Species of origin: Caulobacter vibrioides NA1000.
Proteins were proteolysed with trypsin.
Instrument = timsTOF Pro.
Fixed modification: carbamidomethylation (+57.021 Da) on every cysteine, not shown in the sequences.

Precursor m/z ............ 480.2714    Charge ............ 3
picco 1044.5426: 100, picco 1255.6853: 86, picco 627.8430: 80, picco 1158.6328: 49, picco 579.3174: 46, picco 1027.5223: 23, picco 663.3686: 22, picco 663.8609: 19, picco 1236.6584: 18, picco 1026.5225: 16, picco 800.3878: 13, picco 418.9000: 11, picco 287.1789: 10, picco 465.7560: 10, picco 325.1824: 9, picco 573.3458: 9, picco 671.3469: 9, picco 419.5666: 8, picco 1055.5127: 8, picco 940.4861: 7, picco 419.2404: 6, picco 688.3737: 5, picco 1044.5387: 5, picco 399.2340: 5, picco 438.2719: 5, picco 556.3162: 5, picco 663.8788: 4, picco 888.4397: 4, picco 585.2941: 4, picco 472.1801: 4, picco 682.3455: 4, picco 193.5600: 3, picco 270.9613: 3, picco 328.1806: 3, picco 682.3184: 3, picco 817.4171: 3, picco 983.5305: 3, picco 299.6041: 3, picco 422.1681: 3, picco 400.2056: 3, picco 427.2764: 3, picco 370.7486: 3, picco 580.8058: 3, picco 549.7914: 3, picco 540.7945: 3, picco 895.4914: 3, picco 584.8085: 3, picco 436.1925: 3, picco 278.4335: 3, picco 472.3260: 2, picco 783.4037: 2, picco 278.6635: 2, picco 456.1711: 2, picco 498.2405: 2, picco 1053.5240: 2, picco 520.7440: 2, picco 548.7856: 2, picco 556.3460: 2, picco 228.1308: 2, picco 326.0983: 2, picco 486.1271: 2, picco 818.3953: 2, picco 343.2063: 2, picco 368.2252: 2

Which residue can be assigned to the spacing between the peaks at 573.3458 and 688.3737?
Measured gap 115.0279 versus residue mass 115.0269: a match to aspartate (D).

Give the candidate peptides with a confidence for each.
IAPINIEDELRR
Probability correct: 0.99

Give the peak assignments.
y4-NH3^2 (278.6635), y4^2 (287.1789), internal ELR (399.2340), y6-H2O^2 (400.2056), y10^3 (418.9000), y3-NH3 (427.2764), internal PINI (438.2719), y7^2 (465.7560), y4-NH3 (556.3162), y4 (573.3458), y9^2 (579.3174), y10^2 (627.8430), y11^2 (663.3686), y5-NH3 (671.3469), internal PINIED (682.3455), y5 (688.3737), y6-NH3 (800.3878), y6 (817.4171), y8-NH3 (1027.5223), y8 (1044.5426), y10-H2O (1236.6584)